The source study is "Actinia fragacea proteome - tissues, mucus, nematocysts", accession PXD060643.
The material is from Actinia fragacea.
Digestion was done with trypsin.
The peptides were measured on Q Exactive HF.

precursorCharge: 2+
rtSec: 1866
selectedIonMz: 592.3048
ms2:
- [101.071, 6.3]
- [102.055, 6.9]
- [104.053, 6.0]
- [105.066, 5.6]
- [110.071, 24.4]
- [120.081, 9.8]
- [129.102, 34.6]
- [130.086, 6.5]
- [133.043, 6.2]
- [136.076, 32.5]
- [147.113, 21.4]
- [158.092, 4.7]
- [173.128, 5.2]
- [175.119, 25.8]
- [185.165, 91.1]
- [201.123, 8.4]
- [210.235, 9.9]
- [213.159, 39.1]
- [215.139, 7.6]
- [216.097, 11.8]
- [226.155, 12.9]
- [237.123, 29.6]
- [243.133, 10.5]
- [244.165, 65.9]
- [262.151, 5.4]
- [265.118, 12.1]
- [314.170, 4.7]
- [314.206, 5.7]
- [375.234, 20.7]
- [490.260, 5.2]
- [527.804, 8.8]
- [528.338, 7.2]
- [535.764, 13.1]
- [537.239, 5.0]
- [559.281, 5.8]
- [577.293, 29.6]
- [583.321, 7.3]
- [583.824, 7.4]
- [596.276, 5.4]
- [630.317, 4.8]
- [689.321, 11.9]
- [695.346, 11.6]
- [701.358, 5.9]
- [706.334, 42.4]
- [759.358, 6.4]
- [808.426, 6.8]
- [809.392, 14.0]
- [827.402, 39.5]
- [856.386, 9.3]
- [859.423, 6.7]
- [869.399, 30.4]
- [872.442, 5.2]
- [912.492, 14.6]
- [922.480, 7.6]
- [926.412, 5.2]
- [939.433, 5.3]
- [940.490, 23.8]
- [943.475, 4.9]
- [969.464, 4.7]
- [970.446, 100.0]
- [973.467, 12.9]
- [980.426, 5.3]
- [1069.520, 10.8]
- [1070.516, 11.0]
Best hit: IPNGINGVEDR
Posterior probability: 0.90
Molecular formula: C49H82N16O18; Theoretical neutral mass: 1182.5993 Da; Precursor mass error: -3.6 ppm; Share of listed intensity explained: 9%; Bond coverage: 5 of 10; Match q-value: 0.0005; Source protein: dihydropyrimidinase (LOC116307765, A0A6P8JAU8); Measured neutral mass: 1182.595 Da; Residues whose order the peaks leave open: G4-I5, N6-D10
Fragment ions: immonium E at 102.06 | y1-NH3 at 158.09 | y1 at 175.12 | y10++ at 535.76 | y6 at 689.32 | y8 at 859.42 | y9 at 973.47 | y10 at 1070.52